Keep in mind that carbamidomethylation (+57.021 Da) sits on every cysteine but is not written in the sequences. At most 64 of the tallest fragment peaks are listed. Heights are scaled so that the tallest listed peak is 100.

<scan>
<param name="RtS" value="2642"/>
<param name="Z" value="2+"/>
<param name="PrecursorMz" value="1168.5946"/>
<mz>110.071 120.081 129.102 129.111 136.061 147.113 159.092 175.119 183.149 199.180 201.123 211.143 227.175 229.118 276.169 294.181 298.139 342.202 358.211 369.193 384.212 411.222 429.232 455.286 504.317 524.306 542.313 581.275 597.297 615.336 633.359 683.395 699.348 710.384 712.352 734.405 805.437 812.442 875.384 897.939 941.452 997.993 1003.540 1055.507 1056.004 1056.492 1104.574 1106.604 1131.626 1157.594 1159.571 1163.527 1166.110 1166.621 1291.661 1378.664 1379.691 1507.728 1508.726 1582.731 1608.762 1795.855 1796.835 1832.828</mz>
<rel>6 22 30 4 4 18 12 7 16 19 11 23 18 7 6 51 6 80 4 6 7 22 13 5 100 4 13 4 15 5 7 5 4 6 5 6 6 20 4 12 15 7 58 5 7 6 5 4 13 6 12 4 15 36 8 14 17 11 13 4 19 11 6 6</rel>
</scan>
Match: LLDLSWTESCKPTATEPLFK
Probability correct: 99%
Modified residues: only the fixed ones
Precursor mass error: -1.0 ppm
Explained intensity: 72%
Protein match: Protein mono-ADP-ribosyltransferase PARP4 (PARP4, Q9UKK3)
Stretches of unproven order: E8-S9, P12-T13, P17-L18
Peak identities: imm F (120.081); y1-H2O (129.102); y1 (147.113); imm W (159.092); int(PL-CO) (183.149); a2 (199.180); int(LS) (201.123); int(PL) (211.143); b2 (227.175); int(LD) (229.118); y2-H2O (276.169); y2 (294.181); b3 (342.202); int(PLF) (358.211); int(LDLS) (429.232); b4 (455.286); y4 (504.317); b5-H2O (524.306); b5 (542.313); y5 (633.359); b6-H2O (710.384); y6 (734.405); y7 (805.437); y15++ (897.939); y16++ (941.452); y17++ (997.993); y9 (1003.540); y18++ (1055.507); y18++ isotope (1056.004); y10 (1131.626); parent-H2O++ (1159.571); y11 (1291.661); y13 (1507.728); y13 isotope (1508.726); y14 (1608.762)

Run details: In terms of species, the sample is from Homo sapiens. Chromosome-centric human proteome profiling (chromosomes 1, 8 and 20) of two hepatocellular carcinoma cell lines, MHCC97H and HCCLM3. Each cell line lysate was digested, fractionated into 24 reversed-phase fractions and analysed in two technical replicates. The sample: run type: fraction series; strain: HCCLM3; material: cells; health: hepatocellular carcinoma; method: Q Exactive, data-dependent LC-MS/MS. Ion dissociation was performed by HCD.